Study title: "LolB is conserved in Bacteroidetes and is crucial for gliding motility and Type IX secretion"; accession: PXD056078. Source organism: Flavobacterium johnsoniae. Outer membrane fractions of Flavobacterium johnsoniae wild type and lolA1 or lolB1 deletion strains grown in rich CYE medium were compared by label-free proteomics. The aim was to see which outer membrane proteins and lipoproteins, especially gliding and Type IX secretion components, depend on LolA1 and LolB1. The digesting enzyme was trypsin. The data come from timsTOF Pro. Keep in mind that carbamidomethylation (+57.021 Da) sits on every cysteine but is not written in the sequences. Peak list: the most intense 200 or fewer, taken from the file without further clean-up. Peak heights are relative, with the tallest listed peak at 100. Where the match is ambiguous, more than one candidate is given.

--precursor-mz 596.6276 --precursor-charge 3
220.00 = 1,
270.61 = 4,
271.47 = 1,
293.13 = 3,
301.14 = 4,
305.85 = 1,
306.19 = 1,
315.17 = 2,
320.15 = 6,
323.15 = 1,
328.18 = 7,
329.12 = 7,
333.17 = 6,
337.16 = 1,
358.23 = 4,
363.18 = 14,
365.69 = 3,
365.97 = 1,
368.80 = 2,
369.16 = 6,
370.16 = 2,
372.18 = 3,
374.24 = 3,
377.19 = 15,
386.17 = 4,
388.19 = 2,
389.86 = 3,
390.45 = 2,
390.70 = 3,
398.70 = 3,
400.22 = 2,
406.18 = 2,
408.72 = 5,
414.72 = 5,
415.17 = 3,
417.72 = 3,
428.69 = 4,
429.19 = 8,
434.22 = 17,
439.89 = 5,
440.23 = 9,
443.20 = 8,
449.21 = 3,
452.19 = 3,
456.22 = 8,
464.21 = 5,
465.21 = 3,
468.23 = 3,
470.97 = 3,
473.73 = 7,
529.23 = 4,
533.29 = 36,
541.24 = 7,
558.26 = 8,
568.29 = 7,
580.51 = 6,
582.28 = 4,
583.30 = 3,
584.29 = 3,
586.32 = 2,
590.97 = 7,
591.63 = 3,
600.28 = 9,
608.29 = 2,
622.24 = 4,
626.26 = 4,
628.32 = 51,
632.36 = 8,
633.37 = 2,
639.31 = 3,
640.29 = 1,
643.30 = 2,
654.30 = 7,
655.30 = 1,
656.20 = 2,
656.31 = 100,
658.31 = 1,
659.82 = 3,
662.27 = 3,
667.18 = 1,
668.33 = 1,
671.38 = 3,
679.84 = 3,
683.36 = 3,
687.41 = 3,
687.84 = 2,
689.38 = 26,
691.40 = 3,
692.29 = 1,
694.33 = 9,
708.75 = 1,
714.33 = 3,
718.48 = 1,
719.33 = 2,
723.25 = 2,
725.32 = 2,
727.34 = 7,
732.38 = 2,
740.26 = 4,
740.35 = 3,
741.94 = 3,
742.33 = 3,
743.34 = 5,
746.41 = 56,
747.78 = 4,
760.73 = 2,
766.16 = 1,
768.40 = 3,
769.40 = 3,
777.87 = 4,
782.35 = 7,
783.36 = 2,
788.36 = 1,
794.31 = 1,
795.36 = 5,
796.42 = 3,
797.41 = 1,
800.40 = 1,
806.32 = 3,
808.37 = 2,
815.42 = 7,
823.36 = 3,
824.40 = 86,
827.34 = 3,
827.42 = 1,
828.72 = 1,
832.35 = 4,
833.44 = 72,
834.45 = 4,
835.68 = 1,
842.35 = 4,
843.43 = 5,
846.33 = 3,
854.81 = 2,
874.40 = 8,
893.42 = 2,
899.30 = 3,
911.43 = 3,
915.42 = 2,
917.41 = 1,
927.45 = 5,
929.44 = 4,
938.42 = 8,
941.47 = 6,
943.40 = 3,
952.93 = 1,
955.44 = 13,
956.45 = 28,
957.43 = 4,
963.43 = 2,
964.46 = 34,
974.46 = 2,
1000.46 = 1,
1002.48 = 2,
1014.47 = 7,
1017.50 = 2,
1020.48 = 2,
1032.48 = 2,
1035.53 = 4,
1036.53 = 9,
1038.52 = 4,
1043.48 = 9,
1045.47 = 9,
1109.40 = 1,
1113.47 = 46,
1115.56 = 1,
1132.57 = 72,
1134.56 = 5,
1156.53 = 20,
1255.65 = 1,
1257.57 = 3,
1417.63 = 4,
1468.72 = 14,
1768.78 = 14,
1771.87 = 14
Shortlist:
- GNRDNVPAMSGGVVTDAK: very high, 99%
Modified residues: none
Formula: C72H122N24O27S
Monoisotopic mass: 1786.8632 Da
Mass error: -1.2 ppm
Bond coverage: 11 of 17
Observed mass: 1786.861 Da
Stretches of unproven order: G1-R3, N5-V6, T15-K18
Peak labels: 270.61 b5-NH3++; 315.17 y3-H2O; 320.15 b6-NH3++; 328.18 b3; 377.19 b7++; 434.22 y4; 443.20 b4; 473.73 y10-H2O++; 533.29 y5; 541.24 b11-H2O++; 628.32 a6; 632.36 y6; 633.37 y6 iso1; 656.31 b6; 671.38 y7-H2O; 689.38 y7; 746.41 y8; 800.40 y16-NH3++; 815.42 y9-H2O; 824.40 b8; 833.44 y9; 927.45 a9; 938.42 b9-NH3; 955.44 b9; 964.46 y10; 1017.50 y11-H2O; 1035.53 y11; 1132.57 y12; 1156.53 b12